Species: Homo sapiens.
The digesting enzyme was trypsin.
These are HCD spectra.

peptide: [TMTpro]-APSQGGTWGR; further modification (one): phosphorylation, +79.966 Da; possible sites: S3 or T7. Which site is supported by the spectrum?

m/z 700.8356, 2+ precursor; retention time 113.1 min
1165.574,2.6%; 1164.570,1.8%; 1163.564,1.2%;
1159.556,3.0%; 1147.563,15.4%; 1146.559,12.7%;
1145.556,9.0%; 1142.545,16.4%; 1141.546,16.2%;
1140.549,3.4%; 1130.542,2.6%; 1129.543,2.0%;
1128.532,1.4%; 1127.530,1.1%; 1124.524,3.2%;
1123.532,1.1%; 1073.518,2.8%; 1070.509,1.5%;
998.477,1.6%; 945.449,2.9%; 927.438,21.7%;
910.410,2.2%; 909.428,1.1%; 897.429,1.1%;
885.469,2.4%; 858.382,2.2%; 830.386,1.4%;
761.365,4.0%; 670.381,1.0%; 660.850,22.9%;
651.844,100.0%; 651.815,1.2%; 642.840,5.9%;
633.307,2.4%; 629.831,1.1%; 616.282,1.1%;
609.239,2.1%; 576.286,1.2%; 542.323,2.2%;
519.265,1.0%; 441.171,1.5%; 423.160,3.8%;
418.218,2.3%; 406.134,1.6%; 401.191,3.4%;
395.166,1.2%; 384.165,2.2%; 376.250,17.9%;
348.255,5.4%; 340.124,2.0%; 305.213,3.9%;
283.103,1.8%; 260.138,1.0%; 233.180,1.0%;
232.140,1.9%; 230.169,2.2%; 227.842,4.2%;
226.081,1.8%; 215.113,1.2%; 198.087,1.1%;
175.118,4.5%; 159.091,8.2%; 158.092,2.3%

It is on S3, making the peptide [TMTpro]-APS[Phospho]QGGTWGR. Checked against y5 at 576.286, y6 at 633.307 and y7 at 761.365: S3 fits, no fit for T7.

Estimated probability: 0.99
Ions assigned:
| m/z | ion |
|---|---|
| 651.844 | precursor-98^2 |
| 927.438 | y9-98 |
| 376.250 | b1 |
| 159.091 | imm. W |
| 348.255 | a1 |
| 175.118 | y1 |
| 761.365 | y7 |
| 305.213 | whole tag |
| 401.191 | y3-17 |
| 633.307 | y6 |
| 885.469 | b7-98 |
| 158.092 | y1-17 |
| 418.218 | y3 |
| 542.323 | b3-98 |
| 232.140 | y2 |
| 830.386 | y8-98 |
| 215.113 | y2-17 |
| 576.286 | y5 |
| 616.282 | y6-17 |
| 670.381 | b4-98 |
| 519.265 | y4 |